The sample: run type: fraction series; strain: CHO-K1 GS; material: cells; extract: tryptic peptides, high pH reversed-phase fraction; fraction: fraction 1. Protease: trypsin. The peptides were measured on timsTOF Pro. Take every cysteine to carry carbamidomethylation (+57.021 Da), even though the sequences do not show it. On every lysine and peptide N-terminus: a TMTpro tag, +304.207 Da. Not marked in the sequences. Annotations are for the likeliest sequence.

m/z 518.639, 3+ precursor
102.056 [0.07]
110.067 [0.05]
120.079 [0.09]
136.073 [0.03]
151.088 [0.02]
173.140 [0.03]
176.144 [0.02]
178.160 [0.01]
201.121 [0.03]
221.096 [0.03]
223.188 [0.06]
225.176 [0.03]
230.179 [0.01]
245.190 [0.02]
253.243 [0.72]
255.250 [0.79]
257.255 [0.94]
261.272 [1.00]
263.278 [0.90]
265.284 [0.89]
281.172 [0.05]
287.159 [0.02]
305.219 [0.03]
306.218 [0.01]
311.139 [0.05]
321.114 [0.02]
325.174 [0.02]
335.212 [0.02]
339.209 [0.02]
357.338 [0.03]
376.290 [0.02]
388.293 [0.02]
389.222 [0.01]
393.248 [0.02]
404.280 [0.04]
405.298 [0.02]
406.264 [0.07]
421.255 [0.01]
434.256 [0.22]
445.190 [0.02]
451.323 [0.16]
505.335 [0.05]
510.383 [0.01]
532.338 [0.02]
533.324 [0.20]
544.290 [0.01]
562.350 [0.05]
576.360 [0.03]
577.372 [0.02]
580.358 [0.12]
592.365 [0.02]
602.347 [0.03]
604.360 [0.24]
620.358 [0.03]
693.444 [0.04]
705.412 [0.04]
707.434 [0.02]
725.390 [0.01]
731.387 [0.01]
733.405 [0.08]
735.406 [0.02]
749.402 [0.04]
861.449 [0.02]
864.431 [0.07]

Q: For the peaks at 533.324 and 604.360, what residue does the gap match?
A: The difference is 71.036, which corresponds to alanine (A), residue mass 71.037.

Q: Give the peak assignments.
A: 102.06 immonium E | 406.26 a1 | 434.26 b1 | 451.32 y1 | 505.34 a2 | 533.32 b2 | 562.35 y2-H2O | 576.36 a3 | 580.36 y2 | 604.36 b3 | 693.44 y3 | 705.41 a4 | 733.41 b4 | 861.45 b5

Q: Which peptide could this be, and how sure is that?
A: EVAEQLEK
Certainty: near certain

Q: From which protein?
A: Dolichol-phosphate mannosyltransferase subunit 1 (DPM1, Q9WU83), residues 79 to 86 (not unique: other genes encoding it, 2).

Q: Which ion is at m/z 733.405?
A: The identity of the m/z 733.405 peak is b4: the first 4 residues (EVAE), charge 1+.

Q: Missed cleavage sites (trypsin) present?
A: No.